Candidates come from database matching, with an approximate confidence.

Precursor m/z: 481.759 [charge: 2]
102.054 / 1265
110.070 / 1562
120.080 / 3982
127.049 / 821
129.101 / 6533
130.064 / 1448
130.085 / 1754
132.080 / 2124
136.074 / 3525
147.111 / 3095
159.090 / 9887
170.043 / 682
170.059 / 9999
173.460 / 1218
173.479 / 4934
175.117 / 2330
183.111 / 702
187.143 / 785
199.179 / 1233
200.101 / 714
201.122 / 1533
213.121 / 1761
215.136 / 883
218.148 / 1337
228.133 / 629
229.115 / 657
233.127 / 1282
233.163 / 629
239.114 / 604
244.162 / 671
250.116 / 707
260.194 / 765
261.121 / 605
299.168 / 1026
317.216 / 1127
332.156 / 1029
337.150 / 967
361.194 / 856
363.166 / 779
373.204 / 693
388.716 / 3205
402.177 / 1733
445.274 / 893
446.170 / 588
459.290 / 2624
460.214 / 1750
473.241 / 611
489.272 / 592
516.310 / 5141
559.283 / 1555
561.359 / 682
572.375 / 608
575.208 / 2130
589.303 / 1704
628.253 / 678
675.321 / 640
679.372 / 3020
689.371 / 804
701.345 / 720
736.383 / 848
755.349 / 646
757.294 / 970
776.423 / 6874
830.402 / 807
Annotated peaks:
m/z 129.101: y1-18
m/z 130.085: y1-17
m/z 136.074: immonium Y
m/z 147.111: y1
m/z 159.090: immonium W
m/z 201.122: y2-17
m/z 218.148: y2
m/z 299.168: internal AQV
m/z 317.216: y3
m/z 332.156: internal PYA
m/z 363.166: internal YAQ
m/z 388.716: y7^2
m/z 445.274: y4
m/z 460.214: internal PYAQ
m/z 473.241: p-17^2
m/z 516.310: y5
m/z 559.283: internal PYAQV
m/z 679.372: y6
m/z 776.423: y7
Sequence: WPYAQVAK (confidence 0.99)
Formula: C47H67N11O11
Monoisotopic mass: 961.5022 Da
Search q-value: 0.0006
Measured neutral mass: 961.503 Da

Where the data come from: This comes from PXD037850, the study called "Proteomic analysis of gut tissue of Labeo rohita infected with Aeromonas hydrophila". Organism(s): Labeo rohita. Recorded for this sample: material: intestine tissue; treatment: vehicle (PBS injection); time: 48 hours post infection. Digestion protease: trypsin. MS2 spectra: HCD, acquired on Orbitrap Fusion.